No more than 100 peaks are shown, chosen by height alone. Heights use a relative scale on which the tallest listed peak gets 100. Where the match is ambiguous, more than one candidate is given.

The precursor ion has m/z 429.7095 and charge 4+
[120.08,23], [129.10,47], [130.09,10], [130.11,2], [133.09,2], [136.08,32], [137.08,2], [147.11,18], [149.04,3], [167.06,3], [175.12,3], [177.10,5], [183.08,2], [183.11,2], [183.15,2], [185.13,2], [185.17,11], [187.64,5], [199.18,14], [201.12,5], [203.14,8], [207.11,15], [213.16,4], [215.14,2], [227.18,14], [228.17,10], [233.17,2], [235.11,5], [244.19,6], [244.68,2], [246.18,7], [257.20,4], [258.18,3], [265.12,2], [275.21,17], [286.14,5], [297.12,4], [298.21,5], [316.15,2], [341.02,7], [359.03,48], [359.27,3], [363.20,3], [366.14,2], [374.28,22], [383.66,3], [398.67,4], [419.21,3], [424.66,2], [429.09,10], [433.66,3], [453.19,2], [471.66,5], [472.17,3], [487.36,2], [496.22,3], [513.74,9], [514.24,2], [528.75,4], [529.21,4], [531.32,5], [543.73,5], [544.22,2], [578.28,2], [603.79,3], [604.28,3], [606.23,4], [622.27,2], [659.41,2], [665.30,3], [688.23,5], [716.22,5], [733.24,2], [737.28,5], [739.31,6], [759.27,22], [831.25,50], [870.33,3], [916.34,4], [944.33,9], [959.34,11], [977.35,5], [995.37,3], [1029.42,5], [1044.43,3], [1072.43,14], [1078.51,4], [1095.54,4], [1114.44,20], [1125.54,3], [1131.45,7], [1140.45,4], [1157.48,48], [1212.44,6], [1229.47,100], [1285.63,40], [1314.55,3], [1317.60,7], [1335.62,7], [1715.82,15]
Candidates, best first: no reliable match
Neutral mass: 1714.809 Da

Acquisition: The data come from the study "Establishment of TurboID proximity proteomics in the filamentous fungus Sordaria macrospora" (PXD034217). Taxon: Sordaria macrospora. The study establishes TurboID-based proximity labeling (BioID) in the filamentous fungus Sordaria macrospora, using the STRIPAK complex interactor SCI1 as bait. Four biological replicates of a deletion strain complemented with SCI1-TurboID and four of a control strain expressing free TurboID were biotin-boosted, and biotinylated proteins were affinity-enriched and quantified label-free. Experimental condition: material: mycelium; medium: Sordaria Westergaard's medium with 50 nM biotin and 40 mg/L arginine; time: 4 days growth; treatment: biotin boost 10 µM, 30 min; extract: biotin affinity purification (Strep-Tactin). Proteolysis: trypsin. MS/MS acquired on Q Exactive HF. Where isotope peaks gave a fragment's charge, it was converted to its singly charged m/z.